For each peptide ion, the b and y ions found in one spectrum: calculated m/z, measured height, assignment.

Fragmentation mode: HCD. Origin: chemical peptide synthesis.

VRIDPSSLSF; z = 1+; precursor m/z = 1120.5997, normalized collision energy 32
peak(955.521, 2) <b9>
peak(755.405, 1) <b7>
peak(637.319, 5) <y6>
peak(484.288, 100) <b4>
peak(369.261, 1) <b3>
peak(256.177, 3) <b2>

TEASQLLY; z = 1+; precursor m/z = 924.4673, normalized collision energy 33
peak(743.393, 11) <b7>
peak(630.309, 69) <b6>
peak(517.225, 45) <b5>
peak(389.167, 31) <b4>
peak(302.135, 100) <b3>
peak(295.165, 13) <y2>
peak(231.098, 94) <b2>
peak(182.081, 6) <y1>

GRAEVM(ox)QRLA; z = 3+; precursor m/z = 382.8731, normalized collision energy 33
peak(660.313, 2) <b6>
peak(634.334, 11) <y5>
peak(513.278, 36) <b5>
peak(487.299, 47) <y4>
peak(472.740, 7) <b8(2+)>
peak(414.210, 100) <b4>
peak(359.240, 16) <y3>
peak(317.671, 1) <y5(2+)>
peak(285.167, 23) <b3>
peak(214.130, 12) <b2>
peak(207.608, 3) <b4(2+)>
peak(203.139, 4) <y2>